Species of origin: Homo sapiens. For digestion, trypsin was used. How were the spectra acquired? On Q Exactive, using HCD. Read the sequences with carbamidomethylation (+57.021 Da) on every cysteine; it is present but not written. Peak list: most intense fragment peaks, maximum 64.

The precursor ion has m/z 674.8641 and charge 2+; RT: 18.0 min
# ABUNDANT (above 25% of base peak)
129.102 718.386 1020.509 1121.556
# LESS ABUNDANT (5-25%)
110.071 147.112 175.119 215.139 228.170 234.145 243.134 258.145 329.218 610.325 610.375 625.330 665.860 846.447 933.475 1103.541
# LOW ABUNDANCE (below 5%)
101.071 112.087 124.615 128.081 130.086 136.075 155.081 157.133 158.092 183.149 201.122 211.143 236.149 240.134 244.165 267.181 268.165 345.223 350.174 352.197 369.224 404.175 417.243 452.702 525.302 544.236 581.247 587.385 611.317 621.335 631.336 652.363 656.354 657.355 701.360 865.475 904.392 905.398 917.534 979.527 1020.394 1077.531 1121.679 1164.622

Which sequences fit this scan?
VKTSSQPGFLER
Confidence in the match: near certain
Lower-ranked matches: none

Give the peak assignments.
101.071,Q immonium
112.087,R-NH3 immonium
155.081,PG internal
158.092,y1-NH3
175.119,y1
211.143,b2-NH3
215.139,LE-CO internal
228.170,b2
243.134,LE internal
329.218,b3
404.175,TSSQ internal
417.243,y3
621.335,y5
625.330,y11++
631.336,b6
665.860,parent-H2O++
701.360,y6-NH3
718.386,y6
846.447,y7
933.475,y8
1020.509,y9
1103.541,y10-H2O
1121.556,y10

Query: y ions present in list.
y1, y3, y5, y6, y7, y8, y9, y10 and y11.

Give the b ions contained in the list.
b2, b3 and b6.

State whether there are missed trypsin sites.
Total missed: 1 (after K2).